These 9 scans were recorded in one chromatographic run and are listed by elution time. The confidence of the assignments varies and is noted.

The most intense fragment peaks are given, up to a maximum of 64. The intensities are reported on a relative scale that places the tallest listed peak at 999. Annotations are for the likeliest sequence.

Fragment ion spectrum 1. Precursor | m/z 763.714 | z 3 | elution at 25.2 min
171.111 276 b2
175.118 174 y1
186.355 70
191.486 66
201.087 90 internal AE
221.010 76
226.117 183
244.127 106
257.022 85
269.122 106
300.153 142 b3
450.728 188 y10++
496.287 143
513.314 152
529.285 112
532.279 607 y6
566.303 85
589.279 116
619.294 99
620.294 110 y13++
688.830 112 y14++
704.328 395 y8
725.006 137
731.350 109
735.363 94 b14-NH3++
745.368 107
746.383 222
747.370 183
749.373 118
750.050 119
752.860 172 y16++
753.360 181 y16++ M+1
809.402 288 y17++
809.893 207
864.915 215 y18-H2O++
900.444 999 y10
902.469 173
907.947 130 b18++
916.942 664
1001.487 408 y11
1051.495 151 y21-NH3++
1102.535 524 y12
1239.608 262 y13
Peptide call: VAERSQ(+0.98)LGAHHTTPVGDGAAGTR
Reliability: 0.85
Other possibilities: VAERSQLGAHHTTPVGDGAAGTR selected as M+1 (0.05)
Cleavages seen: 13 of 22 | Order not fixed by the main ion series: V1-A2, R4-Q6, G8-A9, P14-V15, G16-D17, A19-T22

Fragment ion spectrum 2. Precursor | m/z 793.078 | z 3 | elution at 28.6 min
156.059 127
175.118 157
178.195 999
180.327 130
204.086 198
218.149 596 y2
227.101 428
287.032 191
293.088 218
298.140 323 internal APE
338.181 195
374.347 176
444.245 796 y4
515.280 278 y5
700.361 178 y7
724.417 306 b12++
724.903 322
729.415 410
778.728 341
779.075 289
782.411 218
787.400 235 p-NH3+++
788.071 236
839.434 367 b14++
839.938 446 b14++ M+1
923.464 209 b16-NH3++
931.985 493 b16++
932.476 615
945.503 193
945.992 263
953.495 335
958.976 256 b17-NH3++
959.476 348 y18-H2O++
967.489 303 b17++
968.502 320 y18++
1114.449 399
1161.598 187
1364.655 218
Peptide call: QR(+0.98)RPLRPQVVTDDDGQAPEAK
Reliability: 0.35
Other possibilities: QRR(+0.98)PLRPQVVTDDDGQAPEAK (0.25); Q(+0.98)RRPLRPQVVTDDDGQAPEAK (0.10); QRRPLR(+0.98)PQVVTDDDGQAPEAK (0.10)

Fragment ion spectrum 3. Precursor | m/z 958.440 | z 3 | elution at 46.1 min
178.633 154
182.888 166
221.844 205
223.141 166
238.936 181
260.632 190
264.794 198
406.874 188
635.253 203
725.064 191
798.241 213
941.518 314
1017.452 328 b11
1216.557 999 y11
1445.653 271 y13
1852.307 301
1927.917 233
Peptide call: EGTGKTDDAAAPALETQPQGDEEDIASR selected as M+1
Reliability: 0.60

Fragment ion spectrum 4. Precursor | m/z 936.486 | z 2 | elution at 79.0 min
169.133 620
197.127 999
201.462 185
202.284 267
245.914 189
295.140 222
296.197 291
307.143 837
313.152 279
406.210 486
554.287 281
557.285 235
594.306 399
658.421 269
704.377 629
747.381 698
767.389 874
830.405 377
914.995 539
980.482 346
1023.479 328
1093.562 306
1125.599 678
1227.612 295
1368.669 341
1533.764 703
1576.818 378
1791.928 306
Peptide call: no peptide assigned

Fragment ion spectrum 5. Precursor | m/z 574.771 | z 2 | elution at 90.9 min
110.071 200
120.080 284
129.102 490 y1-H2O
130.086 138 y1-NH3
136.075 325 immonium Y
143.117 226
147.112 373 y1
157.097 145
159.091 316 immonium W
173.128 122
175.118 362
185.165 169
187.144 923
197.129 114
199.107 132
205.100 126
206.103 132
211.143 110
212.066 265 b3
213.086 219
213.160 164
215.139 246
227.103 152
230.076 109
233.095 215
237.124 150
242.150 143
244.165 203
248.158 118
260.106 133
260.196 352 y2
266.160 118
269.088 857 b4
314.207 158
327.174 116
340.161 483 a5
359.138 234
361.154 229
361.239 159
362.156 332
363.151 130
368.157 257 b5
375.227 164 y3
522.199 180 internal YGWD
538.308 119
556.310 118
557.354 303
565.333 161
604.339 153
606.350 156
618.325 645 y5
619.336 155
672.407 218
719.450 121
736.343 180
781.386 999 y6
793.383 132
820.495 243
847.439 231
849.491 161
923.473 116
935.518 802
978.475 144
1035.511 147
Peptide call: GN(-17.03)GGVYGWDLK
Reliability: 0.70

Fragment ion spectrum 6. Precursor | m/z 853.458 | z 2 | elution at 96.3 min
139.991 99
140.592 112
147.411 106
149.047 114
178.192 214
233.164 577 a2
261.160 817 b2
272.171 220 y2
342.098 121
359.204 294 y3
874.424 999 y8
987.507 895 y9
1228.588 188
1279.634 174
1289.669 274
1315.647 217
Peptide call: LFISTRLGTDEISPR selected as M+1
Reliability: 0.70

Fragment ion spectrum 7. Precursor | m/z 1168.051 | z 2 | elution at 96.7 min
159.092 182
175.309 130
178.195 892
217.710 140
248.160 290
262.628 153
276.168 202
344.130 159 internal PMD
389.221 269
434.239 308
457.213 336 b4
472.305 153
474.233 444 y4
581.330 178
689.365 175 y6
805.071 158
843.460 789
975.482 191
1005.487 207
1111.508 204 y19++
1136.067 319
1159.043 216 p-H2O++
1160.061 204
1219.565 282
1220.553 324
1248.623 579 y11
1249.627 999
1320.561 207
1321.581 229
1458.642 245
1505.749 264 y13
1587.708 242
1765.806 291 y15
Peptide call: IPMDIMEQ(+0.98)QPFLSDSKPSDR
Reliability: 0.45
Other possibilities: IPMDIMEQQ(+0.98)PFLSDSKPSDR (0.35)

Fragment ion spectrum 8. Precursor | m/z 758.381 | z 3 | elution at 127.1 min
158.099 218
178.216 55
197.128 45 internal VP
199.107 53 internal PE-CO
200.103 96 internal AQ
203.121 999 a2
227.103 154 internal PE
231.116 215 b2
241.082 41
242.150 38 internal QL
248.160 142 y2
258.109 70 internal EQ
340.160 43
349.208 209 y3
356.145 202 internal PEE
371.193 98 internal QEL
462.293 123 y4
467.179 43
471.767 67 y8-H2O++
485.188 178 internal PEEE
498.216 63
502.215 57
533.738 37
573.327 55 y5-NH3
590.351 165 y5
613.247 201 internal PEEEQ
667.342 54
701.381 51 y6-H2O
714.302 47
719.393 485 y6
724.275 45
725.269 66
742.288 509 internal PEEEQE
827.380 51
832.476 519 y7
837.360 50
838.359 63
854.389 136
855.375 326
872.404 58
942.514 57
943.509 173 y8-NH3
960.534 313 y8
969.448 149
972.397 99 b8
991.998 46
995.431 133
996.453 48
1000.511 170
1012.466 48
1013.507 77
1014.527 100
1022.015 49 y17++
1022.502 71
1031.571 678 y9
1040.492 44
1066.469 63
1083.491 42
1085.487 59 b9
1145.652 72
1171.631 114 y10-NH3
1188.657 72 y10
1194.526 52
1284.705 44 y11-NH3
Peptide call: MVPEEEQELR(+0.98)AQLEQLTTK
Reliability: 0.90
Cleavages seen: 11 of 18 | Order not fixed by the main ion series: M1-V2, P3-E8, T18-K19

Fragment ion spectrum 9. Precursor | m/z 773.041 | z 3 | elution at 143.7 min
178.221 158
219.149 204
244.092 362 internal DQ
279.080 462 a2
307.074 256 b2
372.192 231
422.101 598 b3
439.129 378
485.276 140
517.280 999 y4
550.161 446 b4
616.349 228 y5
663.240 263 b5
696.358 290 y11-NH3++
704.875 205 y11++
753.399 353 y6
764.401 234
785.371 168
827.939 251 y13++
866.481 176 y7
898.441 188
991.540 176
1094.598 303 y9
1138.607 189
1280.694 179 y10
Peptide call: C(+39.99)YDQLFVQWDLLHVPC(+57.02)LK
Reliability: 0.75

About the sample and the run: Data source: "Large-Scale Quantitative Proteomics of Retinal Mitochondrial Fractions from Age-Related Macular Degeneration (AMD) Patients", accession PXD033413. The sample comes from Homo sapiens. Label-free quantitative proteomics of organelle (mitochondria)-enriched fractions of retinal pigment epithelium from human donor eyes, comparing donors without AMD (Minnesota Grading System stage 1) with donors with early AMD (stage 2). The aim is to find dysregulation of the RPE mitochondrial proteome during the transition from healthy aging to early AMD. The sample: material: retinal pigment epithelium, organelle-enriched fraction; clinical group: no AMD (Minnesota Grading System stage 1). Proteins were digested with trypsin. The instrument used was Orbitrap Fusion Lumos.